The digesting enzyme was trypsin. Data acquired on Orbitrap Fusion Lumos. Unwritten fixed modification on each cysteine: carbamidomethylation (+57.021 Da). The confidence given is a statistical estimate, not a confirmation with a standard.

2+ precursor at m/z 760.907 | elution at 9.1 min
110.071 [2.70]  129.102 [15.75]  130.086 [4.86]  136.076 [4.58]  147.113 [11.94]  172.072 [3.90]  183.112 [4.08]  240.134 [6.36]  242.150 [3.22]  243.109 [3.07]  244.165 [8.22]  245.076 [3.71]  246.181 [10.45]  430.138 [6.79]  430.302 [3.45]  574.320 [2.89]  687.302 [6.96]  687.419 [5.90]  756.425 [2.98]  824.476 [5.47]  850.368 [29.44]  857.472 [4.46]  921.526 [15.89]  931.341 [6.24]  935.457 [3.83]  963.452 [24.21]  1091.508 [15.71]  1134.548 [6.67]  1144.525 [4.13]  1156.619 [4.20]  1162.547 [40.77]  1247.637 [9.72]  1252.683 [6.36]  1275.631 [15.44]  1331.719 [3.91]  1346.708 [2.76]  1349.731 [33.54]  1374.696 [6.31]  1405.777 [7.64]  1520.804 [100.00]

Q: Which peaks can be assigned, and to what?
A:
mz,ion
147.113,y1 +K
246.181,y2 +V
430.302,y4 +AI
1405.777,y12
687.302,b6
850.368,b7 +Y
963.452,b8 +I
1091.508,b9 +Q
1162.547,b10 +A
1275.631,b11 +I
1374.696,b12 +V
129.102,y1-H2O
130.086,y1-NH3
935.457,a8
1134.548,a10
1247.637,a11
1346.708,a12
1520.804,prec
242.150,int IQ
136.076,Imm-Y

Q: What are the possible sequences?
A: DRENTAYIQAIVK [0.98]

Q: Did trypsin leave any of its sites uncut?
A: After R2; 1 in total.

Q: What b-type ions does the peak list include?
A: b6, b7, b8, b9, b10, b11 and b12.

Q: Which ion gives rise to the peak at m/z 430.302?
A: Identity of m/z 430.302: y4 - the last 4 residues (AIVK), charge 1+.

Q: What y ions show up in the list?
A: y1, y2, y4 and y12.